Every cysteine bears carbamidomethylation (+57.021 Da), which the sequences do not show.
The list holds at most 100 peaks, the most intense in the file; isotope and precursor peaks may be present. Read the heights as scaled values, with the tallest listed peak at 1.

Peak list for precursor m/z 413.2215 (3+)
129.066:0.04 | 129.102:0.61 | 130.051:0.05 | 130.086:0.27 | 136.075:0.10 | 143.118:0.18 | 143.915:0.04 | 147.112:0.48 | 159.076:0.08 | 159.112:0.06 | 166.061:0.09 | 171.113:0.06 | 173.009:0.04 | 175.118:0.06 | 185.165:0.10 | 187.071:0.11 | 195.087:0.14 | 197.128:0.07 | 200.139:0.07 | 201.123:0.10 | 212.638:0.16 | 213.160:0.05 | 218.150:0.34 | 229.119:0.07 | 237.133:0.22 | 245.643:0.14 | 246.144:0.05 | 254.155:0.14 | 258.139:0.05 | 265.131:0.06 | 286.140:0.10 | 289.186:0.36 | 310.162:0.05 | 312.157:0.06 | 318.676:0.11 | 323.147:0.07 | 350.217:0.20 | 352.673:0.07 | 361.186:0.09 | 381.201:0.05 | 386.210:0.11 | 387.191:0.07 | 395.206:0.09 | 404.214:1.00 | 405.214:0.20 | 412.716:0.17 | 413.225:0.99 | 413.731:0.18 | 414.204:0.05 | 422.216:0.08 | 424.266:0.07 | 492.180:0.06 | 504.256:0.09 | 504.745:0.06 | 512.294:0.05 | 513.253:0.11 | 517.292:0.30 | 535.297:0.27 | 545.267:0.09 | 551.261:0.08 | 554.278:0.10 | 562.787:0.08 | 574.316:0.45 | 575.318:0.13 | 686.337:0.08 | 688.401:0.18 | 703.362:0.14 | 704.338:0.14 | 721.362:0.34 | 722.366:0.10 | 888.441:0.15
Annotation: y1-H2O (129.102) | y1-NH3 (130.086) | int(GL-CO) (143.118) | y1 (147.112) | int(EG-CO) (159.076) | int(GL) (171.113) | a2 (185.165) | int(EG) (187.071) | int(HG) (195.087) | y2-H2O (200.139) | y2-NH3 (201.123) | b2 (213.160) | y2 (218.150) | int(LD) (229.119) | int(VH) (237.133) | int(GLD) (286.140) | y3 (289.186) | int(HGQ) (323.147) | b3 (350.217) | b7-NH3(2+) (352.673) | b7(2+) (361.186) | y4-H2O (386.210) | y4-NH3 (387.191) | y4 (404.214) | y4 iso1 (405.214) | prec(3+) (413.225) | int(VHGQ) (422.216) | y10-H2O(2+) (504.256) | y10-NH3(2+) (504.745) | y10(2+) (513.253) | y5 (517.292) | b5 (535.297) | y11-NH3(2+) (554.278) | y11(2+) (562.787) | y6 (574.316) | y6 iso1 (575.318) | y7-NH3 (686.337) | y7 (703.362) | b7-NH3 (704.338) | b7 (721.362) | b7 iso1 (722.366) | y9 (888.441)
Candidates:
1. LVHGQEGLDAAK, 99%
Monoisotopic mass: 1236.6463 Da
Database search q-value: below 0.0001
Measured neutral mass: 1236.643 Da

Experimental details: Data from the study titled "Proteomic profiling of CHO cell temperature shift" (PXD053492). Biological source: Cricetulus griseus. Recorded for this sample: strain: CHO-K1 (monoclonal antibody producing); material: cells; medium: SFM-II; treatment: temperature shift to 31 °C. Digest: trypsin. Mass spectrometer: Orbitrap Eclipse. Fragmentation method: HCD.